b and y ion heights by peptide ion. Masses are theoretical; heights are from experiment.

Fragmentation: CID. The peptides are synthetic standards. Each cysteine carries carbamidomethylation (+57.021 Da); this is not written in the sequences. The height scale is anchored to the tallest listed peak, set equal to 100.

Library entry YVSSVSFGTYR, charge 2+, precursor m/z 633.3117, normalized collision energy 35
263.139 : 28% = b2+
338.182 : 5% = y2+
350.171 : 8% = b3+
437.203 : 7% = b4+
439.230 : 5% = y3+
496.251 : 24% = y4+
502.246 : 8% = y9++
536.271 : 23% = b5+
551.780 : 3% = y10++
623.304 : 5% = b6+
643.320 : 18% = y5+
730.352 : 100% = y6+
770.372 : 2% = b7+
827.393 : 1% = b8+
829.420 : 23% = y7+
916.452 : 15% = y8+
928.441 : 1% = b9+
1003.484 : 86% = y9+

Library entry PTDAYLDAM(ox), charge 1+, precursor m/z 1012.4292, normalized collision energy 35
314.135 : 14% = b3+
352.117 : 2% = y3+
385.172 : 9% = b4+
465.201 : 10% = y4+
548.235 : 33% = b5+
628.265 : 15% = y5+
661.319 : 54% = b6+
699.302 : 9% = y6+
776.346 : 100% = b7+
814.329 : 4% = y7+
847.383 : 84% = b8+
915.376 : 1% = y8+

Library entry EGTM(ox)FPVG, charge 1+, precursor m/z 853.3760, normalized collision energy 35
272.160 : 11% = y3+
419.229 : 23% = y4+
435.154 : 4% = b4+
566.264 : 5% = y5+
582.223 : 100% = b5+
667.312 : 7% = y6+
679.276 : 14% = b6+
724.333 : 4% = y7+
778.344 : 86% = b7+

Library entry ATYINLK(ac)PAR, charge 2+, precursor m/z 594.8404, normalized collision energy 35
175.119 : 3% = y1+
336.155 : 6% = b3+
343.209 : 100% = y3+
427.266 : 2% = y7++
449.239 : 13% = b4+
508.798 : 28% = y8++
513.314 : 49% = y4+
559.322 : 2% = y9++
563.282 : 8% = b5+
626.398 : 15% = y5+
676.366 : 21% = b6+
740.441 : 46% = y6+
846.472 : 58% = b7+
853.525 : 15% = y7+
1014.562 : 7% = b9+
1016.589 : 4% = y8+

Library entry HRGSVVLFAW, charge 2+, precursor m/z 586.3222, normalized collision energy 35
205.097 : 12% = y1+
276.134 : 12% = y2+
294.167 : 2% = b2+
375.224 : 8% = b7++
423.203 : 5% = y3+
448.759 : 43% = b8++
484.277 : 100% = b9++
536.287 : 5% = y4+
537.289 : 4% = b5+
635.355 : 1% = y5+
636.358 : 10% = b6+
749.442 : 19% = b7+
896.510 : 20% = b8+
967.547 : 16% = b9+

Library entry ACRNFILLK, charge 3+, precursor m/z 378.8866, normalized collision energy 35
147.113 : 6% = y1+
187.144 : 2% = y3++
243.686 : 3% = y4++
251.613 : 2% = b4++
260.197 : 6% = y2+
317.220 : 5% = y5++
325.147 : 15% = b5++
373.281 : 100% = y3+
374.242 : 15% = y6++
388.176 : 2% = b3+
438.231 : 3% = b7++
452.292 : 9% = y7++
486.365 : 20% = y4+
494.773 : 1% = b8++
502.219 : 3% = b4+
532.308 : 10% = y8++
633.433 : 3% = y5+
649.287 : 6% = b5+

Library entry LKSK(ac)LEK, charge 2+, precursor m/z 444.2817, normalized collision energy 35
147.113 : 4% = y1+
242.186 : 12% = b2+
276.155 : 3% = y2+
329.218 : 2% = b3+
371.229 : 2% = b6++
387.740 : 26% = y6++
389.239 : 3% = y3+
499.324 : 2% = b4+
559.345 : 5% = y4+
612.408 : 3% = b5+
646.377 : 100% = y5+
741.451 : 11% = b6+
774.472 : 6% = y6+

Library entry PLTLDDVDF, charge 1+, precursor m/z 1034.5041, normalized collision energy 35
312.192 : 2% = b3+
425.276 : 7% = b4+
540.303 : 43% = b5+
655.330 : 38% = b6+
723.320 : 5% = y6+
754.398 : 55% = b7+
824.367 : 11% = y7+
869.425 : 100% = b8+
937.451 : 2% = y8+

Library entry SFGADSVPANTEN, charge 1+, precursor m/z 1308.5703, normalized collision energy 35
477.194 : 2% = y4+
478.193 : 1% = b5+
645.284 : 100% = y6+
664.294 : 2% = b7+
744.352 : 3% = y7+
831.384 : 3% = y8+
832.384 : 3% = b9+
946.411 : 5% = y9+
1047.474 : 4% = b11+
1074.470 : 5% = y11+
1176.517 : 10% = b12+

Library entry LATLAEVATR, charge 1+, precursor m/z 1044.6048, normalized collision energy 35
347.204 : 6% = y3+
399.260 : 4% = b4+
446.272 : 100% = y4+
470.297 : 8% = b5+
575.315 : 7% = y5+
599.340 : 23% = b6+
646.352 : 13% = y6+
698.408 : 21% = b7+
759.436 : 24% = y7+
769.445 : 14% = b8+
860.484 : 24% = y8+
870.493 : 8% = b9+
931.521 : 10% = y9+

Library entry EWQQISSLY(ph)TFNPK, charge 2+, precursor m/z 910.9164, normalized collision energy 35
358.208 : 5% = y3+
444.188 : 3% = b3+
505.277 : 3% = y4+
572.246 : 5% = b4+
606.325 : 16% = y5+
685.330 : 24% = b5+
689.326 : 2% = y11++
753.355 : 12% = y12++
772.362 : 7% = b6+
846.395 : 4% = y13++
849.354 : 54% = y6+
859.394 : 3% = b7+
962.438 : 14% = y7+
972.479 : 9% = b8+
1049.470 : 29% = y8+
1136.502 : 100% = y9+
1215.508 : 5% = b9+
1249.586 : 18% = y10+
1316.556 : 2% = b10+
1377.645 : 3% = y11+
1463.624 : 3% = b11+
1577.667 : 10% = b12+

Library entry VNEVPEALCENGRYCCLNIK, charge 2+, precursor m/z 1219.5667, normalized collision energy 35
343.161 : 2% = b3+
442.230 : 3% = b4+
487.324 : 2% = y4+
647.354 : 4% = y5+
668.325 : 2% = b6+
739.362 : 2% = b7+
793.847 : 1% = y12++
807.385 : 4% = y6+
850.389 : 1% = y13++
852.446 : 3% = b8+
885.908 : 12% = y14++
896.393 : 2% = b15++
970.448 : 5% = y7+
976.408 : 3% = b16++
998.956 : 100% = y16++
1012.477 : 2% = b9+
1032.950 : 1% = b17++
1048.490 : 30% = y17++
1089.972 : 3% = b18++
1113.011 : 15% = y18++
1126.550 : 4% = y8+
1141.519 : 3% = b10+
1146.514 : 10% = b19++
1170.032 : 8% = y19++
1183.571 : 12% = y9+
1255.562 : 1% = b11+
1297.614 : 10% = y10+
1426.657 : 10% = y11+
1468.685 : 6% = b13+
1586.687 : 21% = y12+
1631.748 : 4% = b14+
1699.771 : 10% = y13+
1770.808 : 10% = y14+
1791.779 : 6% = b15+
1899.851 : 2% = y15+
1951.810 : 2% = b16+
1996.904 : 34% = y16+

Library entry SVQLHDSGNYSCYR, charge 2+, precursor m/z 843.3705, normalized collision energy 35
315.166 : 15% = b3+
338.182 : 3% = y2+
428.250 : 7% = b4+
469.720 : 1% = b9++
498.213 : 7% = y3+
551.252 : 2% = b10++
565.309 : 24% = b5+
585.245 : 19% = y4+
594.768 : 1% = b11++
629.749 : 31% = y10++
674.783 : 2% = b12++
680.336 : 37% = b6+
686.291 : 20% = y11++
748.308 : 12% = y5+
750.320 : 20% = y12++
756.315 : 3% = b13++
767.368 : 13% = b7+
799.854 : 11% = y13++
824.390 : 18% = b8+
862.351 : 10% = y6+
919.373 : 28% = y7+
938.433 : 6% = b9+
1006.405 : 87% = y8+
1101.496 : 15% = b10+
1121.432 : 94% = y9+
1188.528 : 3% = b11+
1258.491 : 100% = y10+
1348.559 : 3% = b12+
1371.575 : 26% = y11+
1499.633 : 2% = y12+
1511.622 : 8% = b13+